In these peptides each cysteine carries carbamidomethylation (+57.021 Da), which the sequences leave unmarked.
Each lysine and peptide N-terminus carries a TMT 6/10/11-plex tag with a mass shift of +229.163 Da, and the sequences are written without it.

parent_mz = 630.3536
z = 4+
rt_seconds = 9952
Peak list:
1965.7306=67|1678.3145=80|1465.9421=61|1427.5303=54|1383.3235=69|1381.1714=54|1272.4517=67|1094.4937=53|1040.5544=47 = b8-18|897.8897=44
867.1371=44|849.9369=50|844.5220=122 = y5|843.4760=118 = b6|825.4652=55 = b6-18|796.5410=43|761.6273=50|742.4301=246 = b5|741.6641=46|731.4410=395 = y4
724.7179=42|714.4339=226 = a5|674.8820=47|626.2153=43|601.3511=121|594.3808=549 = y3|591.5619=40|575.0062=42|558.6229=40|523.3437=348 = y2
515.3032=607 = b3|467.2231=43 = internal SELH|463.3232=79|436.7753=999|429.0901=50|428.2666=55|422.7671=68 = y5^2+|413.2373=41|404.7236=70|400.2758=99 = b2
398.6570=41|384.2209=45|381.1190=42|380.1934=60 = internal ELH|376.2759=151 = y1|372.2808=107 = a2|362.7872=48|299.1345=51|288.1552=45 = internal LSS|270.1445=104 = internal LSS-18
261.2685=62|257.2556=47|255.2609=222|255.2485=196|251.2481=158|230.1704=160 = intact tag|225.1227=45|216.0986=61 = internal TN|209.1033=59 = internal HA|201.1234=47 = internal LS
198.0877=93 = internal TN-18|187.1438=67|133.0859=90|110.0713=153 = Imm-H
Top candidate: GIDNLTNTLSSLSELHAFK - 99%
Mods: only the fixed ones
Elemental formula: C106[13C]8H186N26[15N]2O35
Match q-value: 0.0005
Taxon: Cyprinodon variegatus
Residues whose order the peaks leave open: G1-I2, N4-L5, N7-E14

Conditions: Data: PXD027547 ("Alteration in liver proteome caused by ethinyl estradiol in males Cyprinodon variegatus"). Organism of origin: Cyprinodon variegatus. Sample conditions: run type: fraction series; material: liver; sex: male; TMT mix: 5 ethinyl estradiol 100 ng/L pools and 5 solvent control (DMSO) pools; time: 7 days exposure. Proteins were proteolysed with trypsin. Acquisition instrument: LTQ Orbitrap Elite.